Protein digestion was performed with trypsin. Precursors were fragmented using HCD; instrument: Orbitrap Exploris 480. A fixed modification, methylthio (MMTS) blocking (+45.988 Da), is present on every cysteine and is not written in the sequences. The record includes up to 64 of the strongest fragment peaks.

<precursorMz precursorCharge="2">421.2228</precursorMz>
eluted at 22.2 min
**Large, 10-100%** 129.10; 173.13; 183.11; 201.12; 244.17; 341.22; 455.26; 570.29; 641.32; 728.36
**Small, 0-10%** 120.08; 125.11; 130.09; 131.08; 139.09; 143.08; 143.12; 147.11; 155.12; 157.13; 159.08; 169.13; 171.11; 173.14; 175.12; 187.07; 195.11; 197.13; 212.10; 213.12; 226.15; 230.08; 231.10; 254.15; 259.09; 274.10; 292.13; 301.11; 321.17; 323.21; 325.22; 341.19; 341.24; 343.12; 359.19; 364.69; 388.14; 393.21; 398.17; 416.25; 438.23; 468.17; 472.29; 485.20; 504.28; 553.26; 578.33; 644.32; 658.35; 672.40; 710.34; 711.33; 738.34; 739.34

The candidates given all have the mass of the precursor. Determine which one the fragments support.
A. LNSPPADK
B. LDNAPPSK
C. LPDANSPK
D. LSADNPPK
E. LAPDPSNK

Option D: LSADNPPK.

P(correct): 99%
Peak identities: 341.22 = y3, 728.36 = y7, 173.13 = a2, 641.32 = y6, 244.17 = y2, 455.26 = y4, 201.12 = b2, 129.10 = y1-H2O, 570.29 = y5, 183.11 = b2-H2O, 438.23 = y4-NH3, 147.11 = y1, 388.14 = internal SADN, 301.11 = internal ADN, 711.33 = y7-NH3, 323.21 = y3-H2O, 230.08 = internal DN, 226.15 = y2-H2O, 159.08 = internal SA, 130.09 = y1-NH3, 131.08 = internal SA-CO, 274.10 = internal SAD, 710.34 = y7-H2O, 254.15 = b3-H2O, 398.17 = internal ADNP, 364.69 = y7++, 212.10 = internal NP, 187.07 = internal AD, 195.11 = internal PP, 553.26 = y5-NH3